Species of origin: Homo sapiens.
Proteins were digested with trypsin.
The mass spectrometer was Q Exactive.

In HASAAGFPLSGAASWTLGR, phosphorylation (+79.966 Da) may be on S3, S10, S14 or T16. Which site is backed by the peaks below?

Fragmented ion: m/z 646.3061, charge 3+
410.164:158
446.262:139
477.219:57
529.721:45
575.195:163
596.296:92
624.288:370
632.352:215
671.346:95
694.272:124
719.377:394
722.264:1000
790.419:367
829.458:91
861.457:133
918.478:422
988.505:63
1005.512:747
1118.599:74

Judged by b6 at 575.195, b7 at 722.264 and y10 at 1005.512, the fit is to S3 and not to S10. Fits S3, not S14: b7 at 722.264, y9 at 918.478 and y10 at 1005.512. The fragment evidence, b7 at 722.264, y9 at 918.478 and y10 at 1005.512, agrees with S3 but not with T16. So it is S3: HAS(+79.97)AAGFPLSGAASWTLGR.

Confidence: 99%
Matched peaks: 410.164 b8++; 477.219 b6-H3PO4; 529.721 b11-H2O++; 575.195 b6; 624.288 b7-H3PO4; 632.352 y5; 694.272 a7; 719.377 y6; 722.264 b7; 790.419 y7; 861.457 y8; 918.478 y9; 1005.512 y10; 1118.599 y11